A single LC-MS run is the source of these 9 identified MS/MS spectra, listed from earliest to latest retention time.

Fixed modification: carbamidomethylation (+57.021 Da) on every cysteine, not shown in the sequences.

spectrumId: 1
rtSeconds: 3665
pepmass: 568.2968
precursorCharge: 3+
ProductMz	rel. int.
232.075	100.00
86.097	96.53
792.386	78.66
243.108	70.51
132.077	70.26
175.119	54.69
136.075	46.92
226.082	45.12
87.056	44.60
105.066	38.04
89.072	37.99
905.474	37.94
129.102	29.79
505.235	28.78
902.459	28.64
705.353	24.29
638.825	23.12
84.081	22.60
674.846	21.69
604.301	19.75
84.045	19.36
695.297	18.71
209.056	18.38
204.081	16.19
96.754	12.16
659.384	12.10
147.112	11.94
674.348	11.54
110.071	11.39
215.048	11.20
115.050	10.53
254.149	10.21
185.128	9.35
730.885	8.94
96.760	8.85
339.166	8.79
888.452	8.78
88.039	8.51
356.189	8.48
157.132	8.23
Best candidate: NQIASTSVNEEQVKR
How sure: 90%
Ion assignments: 175.12 -> y1 | 659.38 -> y5 | 902.46 -> y7 | 638.83 -> y11²⁺ | 674.35 -> y12²⁺ | 730.89 -> y13²⁺ | 243.11 -> b2 | 356.19 -> b3 | 226.08 -> b2-NH3 | 339.17 -> b3-NH3 | 87.06 -> a1 | 84.05 -> immonium E-H2O | 84.08 -> immonium K-NH3 | 86.10 -> immonium L/I
Likely co-fragmented peptide: ACISTVGASDR (2+, m/z 568.77): 232.08 -> b2 | 505.24 -> y5 | 604.30 -> y6 | 705.35 -> y7 | 792.39 -> y8

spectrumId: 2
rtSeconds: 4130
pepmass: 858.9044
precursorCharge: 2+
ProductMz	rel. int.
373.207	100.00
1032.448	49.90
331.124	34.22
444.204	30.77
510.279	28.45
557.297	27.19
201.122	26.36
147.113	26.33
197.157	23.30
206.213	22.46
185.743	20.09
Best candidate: LSENLQSTNNNEPEK
How sure: 90%
Ion assignments: 147.11 -> y1 | 373.21 -> y3 | 1032.45 -> y9 | 201.12 -> b2 | 444.20 -> b4 | 557.30 -> b5 | 331.12 -> int SEN

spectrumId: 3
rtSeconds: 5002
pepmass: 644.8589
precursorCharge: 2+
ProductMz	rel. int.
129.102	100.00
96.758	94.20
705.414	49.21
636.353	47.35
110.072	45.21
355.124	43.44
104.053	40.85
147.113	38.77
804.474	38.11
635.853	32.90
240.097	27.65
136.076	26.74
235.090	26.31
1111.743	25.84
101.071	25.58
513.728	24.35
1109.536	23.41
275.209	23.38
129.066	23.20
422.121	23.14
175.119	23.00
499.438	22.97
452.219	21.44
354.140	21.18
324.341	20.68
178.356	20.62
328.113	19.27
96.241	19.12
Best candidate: QQDLVTSELKK
How sure: 90%
Ion assignments: 147.11 -> y1 | 275.21 -> y2 | 705.41 -> y6 | 804.47 -> y7 | 129.10 -> y1-H2O | 240.10 -> b2-NH3 | 354.14 -> b3-H2O | 355.12 -> b3-NH3 | 101.07 -> a1 | 635.85 -> p-H2O²⁺ | 636.35 -> p-NH3²⁺

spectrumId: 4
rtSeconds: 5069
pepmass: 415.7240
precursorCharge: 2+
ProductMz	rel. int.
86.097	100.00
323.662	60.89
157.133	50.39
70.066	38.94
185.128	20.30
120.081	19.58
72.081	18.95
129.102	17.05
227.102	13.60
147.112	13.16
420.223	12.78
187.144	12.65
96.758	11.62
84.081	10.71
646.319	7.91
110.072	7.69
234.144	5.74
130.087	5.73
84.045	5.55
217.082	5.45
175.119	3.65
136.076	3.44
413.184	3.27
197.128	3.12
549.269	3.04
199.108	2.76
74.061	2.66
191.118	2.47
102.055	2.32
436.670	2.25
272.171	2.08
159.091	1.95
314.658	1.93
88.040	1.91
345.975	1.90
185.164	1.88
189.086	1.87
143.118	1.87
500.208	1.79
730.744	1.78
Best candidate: LAPEWSK
How sure: 99%
Ion assignments: 147.11 -> y1 | 234.14 -> y2 | 420.22 -> y3 | 549.27 -> y4 | 646.32 -> y5 | 323.66 -> y5²⁺ | 185.13 -> b2 | 129.10 -> y1-H2O | 130.09 -> y1-NH3 | 314.66 -> y5-H2O²⁺ | 157.13 -> a2 | 199.11 -> int PE-CO | 227.10 -> int PE | 413.18 -> int PEW | 70.07 -> immonium P | 84.05 -> immonium E-H2O | 84.08 -> immonium K-NH3 | 86.10 -> immonium L/I | 102.06 -> immonium E | 159.09 -> immonium W

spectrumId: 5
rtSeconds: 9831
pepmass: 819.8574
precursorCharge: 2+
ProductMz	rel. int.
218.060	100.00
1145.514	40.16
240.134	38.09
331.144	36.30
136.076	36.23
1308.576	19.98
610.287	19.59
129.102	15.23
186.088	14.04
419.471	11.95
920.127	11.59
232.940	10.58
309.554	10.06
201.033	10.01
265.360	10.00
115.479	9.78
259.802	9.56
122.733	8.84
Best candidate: GCIYSYDAVGNYEK
How sure: 90%
Ion assignments: 610.29 -> y5 | 1145.51 -> y10 | 1308.58 -> y11 | 218.06 -> b2 | 331.14 -> b3 | 129.10 -> y1-H2O | 136.08 -> immonium Y

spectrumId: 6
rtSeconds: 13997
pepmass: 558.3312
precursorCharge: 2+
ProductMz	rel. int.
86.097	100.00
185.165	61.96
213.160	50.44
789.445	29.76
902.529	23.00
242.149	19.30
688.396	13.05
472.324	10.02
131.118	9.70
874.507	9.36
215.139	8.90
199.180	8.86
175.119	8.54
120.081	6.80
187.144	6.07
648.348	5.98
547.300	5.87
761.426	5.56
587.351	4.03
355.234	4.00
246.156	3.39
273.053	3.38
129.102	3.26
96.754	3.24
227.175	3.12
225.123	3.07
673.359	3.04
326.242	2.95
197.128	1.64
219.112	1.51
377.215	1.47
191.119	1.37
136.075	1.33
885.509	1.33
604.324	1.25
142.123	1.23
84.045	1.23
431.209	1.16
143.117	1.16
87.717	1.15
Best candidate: LQLLTPFQR
How sure: 99%
Ion assignments: 175.12 -> y1 | 547.30 -> y4 | 648.35 -> y5 | 761.43 -> y6 | 874.51 -> y7 | 242.15 -> b2 | 355.23 -> b3 | 225.12 -> b2-NH3 | 84.05 -> immonium Q-NH3 | 86.10 -> immonium L/I | 120.08 -> immonium F
Likely co-fragmented peptide: VLITTDLLAR (2+, m/z 557.85): 213.16 -> b2 | 246.16 -> y2 | 326.24 -> b3 | 472.32 -> y4 | 587.35 -> y5 | 688.40 -> y6 | 789.45 -> y7 | 902.53 -> y8

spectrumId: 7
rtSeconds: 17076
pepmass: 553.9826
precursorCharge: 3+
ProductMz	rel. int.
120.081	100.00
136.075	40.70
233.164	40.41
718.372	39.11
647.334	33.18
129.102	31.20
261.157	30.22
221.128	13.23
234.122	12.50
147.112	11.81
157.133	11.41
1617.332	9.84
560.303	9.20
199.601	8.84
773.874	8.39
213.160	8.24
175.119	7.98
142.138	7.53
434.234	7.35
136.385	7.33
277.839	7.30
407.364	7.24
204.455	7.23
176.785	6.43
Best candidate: LFSAPLTLVASGNIEK
How sure: 90%
Ion assignments: 147.11 -> y1 | 560.30 -> y5 | 647.33 -> y6 | 718.37 -> y7 | 261.16 -> b2 | 129.10 -> y1-H2O | 233.16 -> a2 | 213.16 -> int LV | 120.08 -> immonium F

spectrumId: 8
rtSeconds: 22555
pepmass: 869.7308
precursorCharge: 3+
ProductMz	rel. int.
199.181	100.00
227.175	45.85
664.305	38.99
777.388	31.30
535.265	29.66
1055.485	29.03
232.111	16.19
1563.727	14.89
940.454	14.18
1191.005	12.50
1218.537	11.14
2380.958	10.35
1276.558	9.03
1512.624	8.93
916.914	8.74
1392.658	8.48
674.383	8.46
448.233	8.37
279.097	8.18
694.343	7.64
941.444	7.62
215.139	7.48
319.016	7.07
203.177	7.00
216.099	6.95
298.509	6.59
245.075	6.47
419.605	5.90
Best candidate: IIEDDEDSKGSSLYDYLESCLR
How sure: 90%
Ion assignments: 448.23 -> y3 | 535.27 -> y4 | 664.31 -> y5 | 777.39 -> y6 | 940.45 -> y7 | 1055.49 -> y8 | 1218.54 -> y9 | 1191.01 -> y20²⁺ | 227.18 -> b2 | 1276.56 -> b12 | 199.18 -> a2 | 245.08 -> int ED | 279.10 -> int YD

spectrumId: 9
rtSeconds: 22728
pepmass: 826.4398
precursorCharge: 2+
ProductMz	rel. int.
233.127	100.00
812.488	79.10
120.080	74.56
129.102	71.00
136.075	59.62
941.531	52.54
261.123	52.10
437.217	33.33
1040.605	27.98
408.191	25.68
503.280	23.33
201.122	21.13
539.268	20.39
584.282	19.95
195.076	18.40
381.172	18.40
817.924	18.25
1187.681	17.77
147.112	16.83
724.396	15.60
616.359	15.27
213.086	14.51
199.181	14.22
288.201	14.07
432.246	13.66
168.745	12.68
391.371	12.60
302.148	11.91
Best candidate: FGPYFVEPVIAGLDK
How sure: 99%
Ion assignments: 147.11 -> y1 | 432.25 -> y4 | 503.28 -> y5 | 616.36 -> y6 | 812.49 -> y8 | 941.53 -> y9 | 1040.61 -> y10 | 1187.68 -> y11 | 724.40 -> y13²⁺ | 302.15 -> b3 | 129.10 -> y1-H2O | 817.92 -> p-NH3²⁺ | 233.13 -> int PY-CO | 261.12 -> int PY | 408.19 -> int PYF | 120.08 -> immonium F | 136.08 -> immonium Y

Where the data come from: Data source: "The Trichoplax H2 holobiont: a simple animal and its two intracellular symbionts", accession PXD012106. Taxonomy: Trichoplax sp. H2. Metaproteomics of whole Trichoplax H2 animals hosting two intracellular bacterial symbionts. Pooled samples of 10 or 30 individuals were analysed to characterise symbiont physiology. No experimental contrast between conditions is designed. Sample details: material: whole animals. The digest was prepared with trypsin. The mass spectrometer used was Q Exactive, with HCD as the fragmentation method.